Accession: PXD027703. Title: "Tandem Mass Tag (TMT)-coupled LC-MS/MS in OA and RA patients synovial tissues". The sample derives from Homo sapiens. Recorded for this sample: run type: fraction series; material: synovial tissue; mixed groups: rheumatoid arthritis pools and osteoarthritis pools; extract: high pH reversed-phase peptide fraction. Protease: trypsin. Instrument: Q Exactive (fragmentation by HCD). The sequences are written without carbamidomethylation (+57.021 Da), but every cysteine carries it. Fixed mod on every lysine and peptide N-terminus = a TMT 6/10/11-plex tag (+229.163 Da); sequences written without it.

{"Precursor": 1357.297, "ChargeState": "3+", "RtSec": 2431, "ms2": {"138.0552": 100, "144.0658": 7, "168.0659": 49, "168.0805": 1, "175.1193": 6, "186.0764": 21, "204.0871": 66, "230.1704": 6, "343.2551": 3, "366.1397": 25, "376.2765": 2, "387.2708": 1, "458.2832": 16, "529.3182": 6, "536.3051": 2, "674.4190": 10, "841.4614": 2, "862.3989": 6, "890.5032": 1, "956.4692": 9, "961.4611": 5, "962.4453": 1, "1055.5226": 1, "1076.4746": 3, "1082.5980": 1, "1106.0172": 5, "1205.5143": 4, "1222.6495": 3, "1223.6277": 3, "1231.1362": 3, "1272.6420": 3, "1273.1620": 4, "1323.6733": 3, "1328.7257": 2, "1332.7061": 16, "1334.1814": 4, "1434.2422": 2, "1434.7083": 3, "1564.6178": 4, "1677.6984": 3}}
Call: LDAPTNLQFVNETDSTVLVR plus an N-glycan near 1607 Da; its composition is open, taking the precursor as the M+2 isotope peak
Confidence: strong
Precursor neutral mass: 4068.869 Da
Peaks accounted for:
mz,ion
175.1193,y1
387.2708,y3
674.4190,y6
890.5032,y8
343.2551,b1
458.2832,b2
529.3182,b3
841.4614,b6
1082.5980,b8
1328.7257,b10
138.0552,HexNAc fragment oxonium
144.0658,HexNAc fragment oxonium
168.0659,HexNAc-2H2O oxonium
186.0764,HexNAc-H2O oxonium
204.0871,HexNAc oxonium
366.1397,HexHexNAc oxonium
1332.7061,Y1++
1434.2422,Y2++
230.1704,intact tag